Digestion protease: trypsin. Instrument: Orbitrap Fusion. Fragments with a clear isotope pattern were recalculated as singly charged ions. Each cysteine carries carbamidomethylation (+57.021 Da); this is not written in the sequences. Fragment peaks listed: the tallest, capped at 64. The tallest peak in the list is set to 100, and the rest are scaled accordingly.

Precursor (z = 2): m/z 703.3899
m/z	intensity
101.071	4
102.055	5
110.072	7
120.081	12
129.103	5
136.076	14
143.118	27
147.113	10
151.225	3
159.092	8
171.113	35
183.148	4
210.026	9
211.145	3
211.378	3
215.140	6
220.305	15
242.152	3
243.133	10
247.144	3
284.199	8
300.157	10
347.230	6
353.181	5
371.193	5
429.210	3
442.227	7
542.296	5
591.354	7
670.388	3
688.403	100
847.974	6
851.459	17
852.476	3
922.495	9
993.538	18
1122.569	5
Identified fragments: imm(E) 102.055; imm(F) 120.081; y1-H2O 129.103; imm(Y) 136.076; a2 143.118; y1 147.113; b2 171.113; internal-IE-CO 215.140; internal-IE 243.133; b3 284.199; internal-GIE 300.157; y3 347.230; internal-GIEA 371.193; internal-AYPP 429.210; internal-PPFSL 542.296; y5 591.354; y6-H2O 670.388; y6 688.403; y7 851.459; y8 922.495; y9 993.538; y10 1122.569
Peptide call: IGIEAAYPPFSLK
How sure: 0.99
Modifications: none | Molecular formula: C68H104N14O18 | Precursor error: -0.0 ppm | Backbone bonds with an ion: 9 of 12 | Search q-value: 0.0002 | Stretches of unproven order: I1-G2, P9-F10, S11-L12